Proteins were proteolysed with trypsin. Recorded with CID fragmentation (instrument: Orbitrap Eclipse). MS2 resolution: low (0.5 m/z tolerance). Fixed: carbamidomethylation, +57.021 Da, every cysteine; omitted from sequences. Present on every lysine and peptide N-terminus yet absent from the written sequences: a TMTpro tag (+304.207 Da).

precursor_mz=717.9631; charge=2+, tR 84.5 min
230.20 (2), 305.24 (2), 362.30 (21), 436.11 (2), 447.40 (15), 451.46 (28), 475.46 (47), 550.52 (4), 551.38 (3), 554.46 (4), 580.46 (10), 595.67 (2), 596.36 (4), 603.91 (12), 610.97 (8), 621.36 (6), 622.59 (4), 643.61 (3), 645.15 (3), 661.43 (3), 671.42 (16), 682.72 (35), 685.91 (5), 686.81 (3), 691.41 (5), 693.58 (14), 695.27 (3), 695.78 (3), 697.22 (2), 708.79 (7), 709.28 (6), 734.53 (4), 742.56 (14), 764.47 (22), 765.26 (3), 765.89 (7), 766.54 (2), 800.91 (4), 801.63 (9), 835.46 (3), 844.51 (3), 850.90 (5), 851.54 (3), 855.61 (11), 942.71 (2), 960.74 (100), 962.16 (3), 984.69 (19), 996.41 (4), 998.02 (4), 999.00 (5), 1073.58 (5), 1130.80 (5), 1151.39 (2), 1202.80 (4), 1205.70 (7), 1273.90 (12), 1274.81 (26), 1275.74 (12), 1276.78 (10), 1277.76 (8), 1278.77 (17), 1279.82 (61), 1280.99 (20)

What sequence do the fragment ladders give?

The precursor at m/z 717.9631, charge 2+, has a neutral mass of 1433.912 Da.

From a start of water plus a proton (19.018), the y ions read from the C-terminal end:
y1 451.46: +432.44 = K(+304.21)
y2 580.46: +129.00 = E
y3 693.58: +113.12 = L/I
y4 764.47: +70.89 = A
y6 960.74: +196.27 = a gap that could be P + V
Going from the last y ion to the whole peptide (MH+): 474.18 = a gap that could be A + V, or G + L/I, after taking off the terminal +304.21

The b series goes from the N-terminus, and its starting value is a proton (1.007):
b1 362.30: +361.29 = G with the terminal +304.21
b2 475.46: +113.16 = L/I
b4 671.42: +195.96 = a gap that could be P + V
b5 742.56: +71.14 = A
b6 855.61: +113.05 = L/I
b7 984.69: +129.08 = E
From: last b ion; to: whole peptide (MH+ - H2O); difference: 432.22 = K(+304.21)

Combined: GL{195.96}ALEK. These steps give only the mass of each gap. Any L could be I.

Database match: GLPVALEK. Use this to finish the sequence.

195.96: PV, 196.121 by calculation
The whole peptide comes to 1433.910 Da, against 1433.912 measured.

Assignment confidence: very likely
Peak labels:
960.74	y6
475.46	b2
451.46	y1
764.47	y4
362.30	b1
984.69	b7
671.42	b4
447.40	a2
693.58	y3
742.56	b5
855.61	b6
580.46	y2
554.46	b3-H2O
643.61	a4
942.71	y6-H2O